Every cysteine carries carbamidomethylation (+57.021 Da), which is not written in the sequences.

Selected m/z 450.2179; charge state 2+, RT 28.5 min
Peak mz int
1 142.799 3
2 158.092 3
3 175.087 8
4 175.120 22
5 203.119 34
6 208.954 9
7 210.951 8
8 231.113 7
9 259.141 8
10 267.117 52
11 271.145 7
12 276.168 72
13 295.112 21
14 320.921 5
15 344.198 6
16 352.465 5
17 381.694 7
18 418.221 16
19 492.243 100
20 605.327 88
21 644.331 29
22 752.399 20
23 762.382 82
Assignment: M(+15.99)FISETR (prob. 0.99)
PTMs: oxidation on M1; Monoisotopic mass: 898.4219 Da; Mass error: -0.7 ppm; Intensity explained: 68%; Cleavages seen: 5 of 6; Protein match: Titin (Ttn, A2ASS6); Position in protein: 3211-3217; Protein's organism: Mus musculus; Measured neutral mass: 898.421 Da
Fragment matches:
y1-NH3+: 158.092
y1+: 175.120
b2-CH4SO+: 231.113
y2-NH3+: 259.141
a2+: 267.117
y2+: 276.168
b2+: 295.112
b3-CH4SO+: 344.198
precursor-CH4SO++: 418.221
y4+: 492.243
y5+: 605.327
y6+: 752.399

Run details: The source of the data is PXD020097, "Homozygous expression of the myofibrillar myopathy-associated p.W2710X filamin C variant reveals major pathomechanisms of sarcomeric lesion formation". Taxon: Mus musculus. The sample: material: soleus muscle fiber sarcoplasm, laser-microdissected; extract: tryptic digest. The proteins had been digested by trypsin. MS/MS acquired on Q Exactive.